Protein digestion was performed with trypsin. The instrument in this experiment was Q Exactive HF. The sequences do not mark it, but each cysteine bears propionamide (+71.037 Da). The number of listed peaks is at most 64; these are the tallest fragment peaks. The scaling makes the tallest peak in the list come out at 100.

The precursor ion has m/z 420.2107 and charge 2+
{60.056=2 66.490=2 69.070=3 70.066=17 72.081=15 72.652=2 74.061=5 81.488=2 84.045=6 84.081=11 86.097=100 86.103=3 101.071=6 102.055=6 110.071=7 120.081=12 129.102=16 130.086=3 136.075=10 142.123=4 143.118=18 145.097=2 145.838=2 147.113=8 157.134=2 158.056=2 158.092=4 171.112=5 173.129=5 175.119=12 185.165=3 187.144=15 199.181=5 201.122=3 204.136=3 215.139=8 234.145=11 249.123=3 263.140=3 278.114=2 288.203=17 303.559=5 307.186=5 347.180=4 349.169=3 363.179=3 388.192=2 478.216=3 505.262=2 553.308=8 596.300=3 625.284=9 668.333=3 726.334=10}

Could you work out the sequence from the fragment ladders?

The uncharged mass of the precursor at m/z 420.2107 (2+) is 838.407 Da.

y series from the C-terminal end, starting value H2O + H+ (19.018):
y1 147.113: +128.095 = K
y2 234.145: +87.032 = S
y3 349.169: +115.024 = D
y4 478.216: +129.047 = E
y5 625.284: +147.068 = F
y6 726.334: +101.050 = T
What is left from the last y ion to MH+: 113.08 = L/I

For the matched peptide, ITFEDSK, the calculated mass is 838.407 Da. Telling L from I takes more than these masses.

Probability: 99%
Ion assignments: 74.061 [immonium T]; 84.045 [immonium E-H2O]; 84.081 [immonium K-NH3]; 86.097 [immonium L/I]; 102.055 [immonium E]; 120.081 [immonium F]; 129.102 [y_1-H2O]; 130.086 [y_1-NH3]; 147.113 [y_1]; 187.144 [a_2]; 215.139 [b_2]; 234.145 [y_2]; 249.123 [int(TF)]; 349.169 [y_3]; 478.216 [y_4]; 625.284 [y_5]; 726.334 [y_6]